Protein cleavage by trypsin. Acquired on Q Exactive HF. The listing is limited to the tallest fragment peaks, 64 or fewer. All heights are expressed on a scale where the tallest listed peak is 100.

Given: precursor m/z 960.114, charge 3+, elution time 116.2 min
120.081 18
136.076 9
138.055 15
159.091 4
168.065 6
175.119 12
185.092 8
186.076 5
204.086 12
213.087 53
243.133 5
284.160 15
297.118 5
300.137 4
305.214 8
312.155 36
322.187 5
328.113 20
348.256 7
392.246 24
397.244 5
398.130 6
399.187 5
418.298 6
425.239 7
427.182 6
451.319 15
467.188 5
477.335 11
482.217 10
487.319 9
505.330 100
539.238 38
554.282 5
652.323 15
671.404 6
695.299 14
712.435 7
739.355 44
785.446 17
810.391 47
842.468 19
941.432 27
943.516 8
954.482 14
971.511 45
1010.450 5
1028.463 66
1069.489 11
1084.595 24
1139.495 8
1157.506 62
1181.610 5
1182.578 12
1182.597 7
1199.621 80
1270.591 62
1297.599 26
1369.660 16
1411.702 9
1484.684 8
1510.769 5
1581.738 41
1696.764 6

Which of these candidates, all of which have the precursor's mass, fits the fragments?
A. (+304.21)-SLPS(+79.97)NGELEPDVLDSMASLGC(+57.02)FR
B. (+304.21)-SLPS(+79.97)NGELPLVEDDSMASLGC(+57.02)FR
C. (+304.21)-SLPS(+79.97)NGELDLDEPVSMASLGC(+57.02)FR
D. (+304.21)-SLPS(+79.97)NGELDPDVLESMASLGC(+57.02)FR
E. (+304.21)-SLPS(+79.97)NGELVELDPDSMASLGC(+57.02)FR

Best fit: D
How many b and y ions does each candidate match? 14 for A, 14 for B, 16 for C, 20 for D and 14 for E.

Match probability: 99%
Ion assignments:
505.330 → b2
1199.621 → b9-H3PO4
1028.463 → y9
1157.506 → y10
1270.591 → y11
213.087 → int DP
810.391 → y7
971.511 → b7-H3PO4
739.355 → y6
1581.738 → y14
539.238 → y4
312.155 → int PDV
941.432 → y8
1297.599 → b9
392.246 → b1
1084.595 → b8-H3PO4
328.113 → int DPD
842.468 → b6-H3PO4
120.081 → imm. F
785.446 → b5-H3PO4
1369.660 → y12
652.323 → y5
1182.578 → b8
175.119 → y1
1069.489 → b7
477.335 → a2
482.217 → y3
1411.702 → b11-H3PO4
487.319 → b2-H2O
1139.495 → y10-H2O
185.092 → int DP-CO
1484.684 → y13
305.214 → intact tag
425.239 → int PDVL
427.182 → int DPDV
1696.764 → y15
671.404 → b4-H3PO4
554.282 → int PDVLE
1510.769 → b12-H3PO4
322.187 → y2
243.133 → int EL
1010.450 → y9-H2O